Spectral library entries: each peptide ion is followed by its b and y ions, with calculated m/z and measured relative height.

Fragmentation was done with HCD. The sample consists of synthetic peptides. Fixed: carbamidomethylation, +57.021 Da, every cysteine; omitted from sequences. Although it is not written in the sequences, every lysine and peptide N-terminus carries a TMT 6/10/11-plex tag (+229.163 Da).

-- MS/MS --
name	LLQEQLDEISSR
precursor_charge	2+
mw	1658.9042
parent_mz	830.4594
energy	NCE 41
mz;intensity;annotation
175.1190;500;y1+
262.1510;140;y2+
343.2543;999;b1+
349.1830;170;y3+
456.3383;579;b2+
462.2671;420;y4+
584.3969;500;b3+
591.3097;999;y5+
706.3366;140;y6+
713.4395;400;b4+
819.4207;90;y7+
841.4981;390;b5+
947.4792;180;y8+
954.5822;90;b6+
1069.6091;340;b7+
1076.5219;140;y9+
1198.6517;150;b8+
1204.5804;120;y10+
1311.7357;10;b9+
1317.6644;250;y11+

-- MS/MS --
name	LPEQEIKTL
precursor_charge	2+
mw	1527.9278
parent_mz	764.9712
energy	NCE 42
mz;intensity;annotation
343.2543;999;b1+
440.3070;30;b2+
569.3496;90;b3+
590.4075;420;y3+
648.9000;50;b7++
697.4082;80;b4+
703.4915;200;y4+
826.4508;210;b5+
832.5341;90;y5+
939.5349;60;b6+
960.5927;90;y6+
1089.6353;50;y7+
1186.6881;300;y8+

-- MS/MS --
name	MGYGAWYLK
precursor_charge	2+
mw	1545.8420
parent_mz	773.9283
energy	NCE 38
mz;intensity;annotation
361.2107;519;b1+
376.2757;999;y1+
418.2321;400;b2+
489.3598;549;y2+
581.2955;280;b3+
638.3170;320;b4+
652.4232;440;y3+
709.3541;529;b5+
838.5024;240;y4+
895.4333;360;b6+
909.5396;90;y5+
966.5610;190;y6+
1058.4967;250;b7+
1129.6244;60;y7+
1171.5808;120;b8+
1186.6458;180;y8+

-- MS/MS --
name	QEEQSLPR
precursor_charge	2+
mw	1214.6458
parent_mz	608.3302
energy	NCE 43
mz;intensity;annotation
175.1190;779;y1+
272.1717;759;y2+
358.2288;649;b1+
385.2558;130;y3+
472.2878;150;y4+
487.2714;739;b2+
600.3464;330;y5+
616.3140;999;b3+
729.3890;240;y6+
744.3726;869;b4+
831.4046;669;b5+
858.4316;170;y7+
944.4886;60;b6+

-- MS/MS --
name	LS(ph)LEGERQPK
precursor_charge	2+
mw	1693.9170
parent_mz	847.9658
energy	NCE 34
mz;intensity;annotation
343.2543;659;b1+
376.2757;310;y1+
472.2798;370;y6++
473.3285;999;y2+
510.2526;20;b2+
536.8011;80;y7++
593.3431;190;y8++
601.3871;220;y3+
752.3793;40;b4+
757.4882;310;y4+
886.5308;20;y5+
943.5522;380;y6+
1072.5948;120;y7+
1185.6790;150;y8+

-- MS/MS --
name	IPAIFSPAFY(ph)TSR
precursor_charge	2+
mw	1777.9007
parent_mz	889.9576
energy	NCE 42
mz;intensity;annotation
175.1190;270;y1+
262.1510;140;y2+
343.2543;999;b1+
363.1987;100;y3+
440.3070;70;b2+
461.1969;10;y7++
511.3441;200;b3+
606.2283;60;y4+
624.4282;140;b4+
753.2968;60;y5+
771.4966;60;b5+
824.3339;70;y6+
858.5287;60;b6+
921.3866;240;y7+
1008.4186;100;y8+
1026.6185;20;b8+
1155.4871;100;y9+
1268.5712;40;y10+
1436.6610;180;y12+

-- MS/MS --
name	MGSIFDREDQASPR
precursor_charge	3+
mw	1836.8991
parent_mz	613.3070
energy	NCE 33
mz;intensity;annotation
175.1190;170;y1+
272.1717;150;y2+
359.2037;80;y3+
361.2107;80;b1+
418.2321;20;b2+
430.2408;160;y4+
479.7387;719;y8++
505.2642;240;b3+
518.7760;110;b7++
537.2521;30;y9++
558.2994;639;y5+
583.2973;30;b8++
618.3483;340;b4+
640.8108;999;b9++
667.3284;20;y11++
673.3264;160;y6+
704.8400;230;b10++
739.3552;200;y13++
740.3586;220;b11++
765.4167;160;b5+
783.8746;440;b12++
802.3690;140;y7+
832.4010;150;b13++
880.4436;310;b6+
958.4701;20;y8+

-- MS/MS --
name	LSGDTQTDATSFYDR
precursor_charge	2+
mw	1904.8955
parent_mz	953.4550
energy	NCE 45
mz;intensity;annotation
175.1190;999;y1+
290.1459;100;y2+
343.2543;350;b1+
430.2863;140;b2+
453.2092;60;y3+
487.3078;90;b3+
600.2776;60;y4+
602.3347;609;b4+
687.3097;80;y5+
703.3824;170;b5+
788.3574;40;y6+
831.4410;120;b6+
859.3945;290;y7+
974.4214;30;y8+
1047.5156;100;b8+
1118.5527;20;b9+
1304.5753;30;y11+

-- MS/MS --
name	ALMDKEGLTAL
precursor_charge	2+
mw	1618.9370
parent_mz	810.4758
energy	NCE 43
mz;intensity;annotation
132.1019;40;y1+
203.1390;40;y2+
301.2073;999;b1+
414.2914;619;b2+
509.3120;100;b5++
545.3318;290;b3+
573.8333;310;b6++
602.3440;519;b7++
658.8860;220;b8++
660.3588;929;b4+
709.4099;110;b9++
744.9285;50;b10++
960.5927;150;y7+
1075.6196;40;y8+
1203.6808;20;b7+
1206.6602;50;y9+
1319.7443;30;y10+

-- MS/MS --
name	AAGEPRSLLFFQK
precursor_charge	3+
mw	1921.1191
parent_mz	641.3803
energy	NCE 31
mz;intensity;annotation
301.2073;30;b1+
372.2444;20;b2+
376.2757;40;y1+
406.2348;40;b6++
429.2659;20;b3+
449.7508;20;b7++
504.3343;50;y2+
558.3085;490;b4+
562.8349;20;b9++
636.3691;40;b10++
651.4027;60;y3+
682.9162;999;y9++
709.9033;10;b11++
773.9326;30;b12++
775.9482;20;y11++
798.4711;60;y4+
811.4623;50;b6+
911.5552;20;y5+
1024.6393;10;y6+
1111.6713;20;y7+

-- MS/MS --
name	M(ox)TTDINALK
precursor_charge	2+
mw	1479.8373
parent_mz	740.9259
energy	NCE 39
mz;intensity;annotation
376.2757;999;y1+
377.2056;140;b1+
478.2533;50;b2+
489.3598;350;y2+
560.3969;300;y3+
674.4398;320;y4+
694.3279;110;b4+
787.5239;340;y5+
807.4120;20;b5+
902.5508;90;y6+
1003.5985;180;y7+
1104.6462;90;y8+

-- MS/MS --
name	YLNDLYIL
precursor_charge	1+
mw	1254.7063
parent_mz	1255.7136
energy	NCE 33
mz;intensity;annotation
393.2336;260;b1+
506.3176;170;b2+
620.3605;120;b3+
735.3875;999;b4+
848.4716;480;b5+
1011.5349;460;b6+
1124.6189;160;b7+

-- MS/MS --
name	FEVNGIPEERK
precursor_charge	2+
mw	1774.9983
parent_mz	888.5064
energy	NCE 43
mz;intensity;annotation
376.2757;849;y1+
377.2386;639;b1+
506.2812;999;b2+
532.3768;230;y2+
605.3496;230;b3+
661.4194;330;y3+
719.3926;400;b4+
776.4140;619;b5+
887.5148;320;y5+
889.4981;300;b6+
1171.6632;70;y8+
1270.7317;100;y9+
1399.7743;60;y10+

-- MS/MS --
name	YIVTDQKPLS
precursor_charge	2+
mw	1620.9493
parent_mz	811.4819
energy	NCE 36
mz;intensity;annotation
316.1867;70;y3+
393.2336;829;b1+
506.3176;709;b2+
605.3860;490;b3+
653.8922;999;b7++
673.4446;250;y4+
702.4186;250;b8++
706.4337;180;b4+
758.9606;340;b9++
801.5032;609;y5+
821.4606;969;b5+
916.5301;170;y6+
949.5192;280;b6+
1017.5778;360;y7+
1116.6462;360;y8+
1229.7302;270;y9+
1306.7771;50;b7+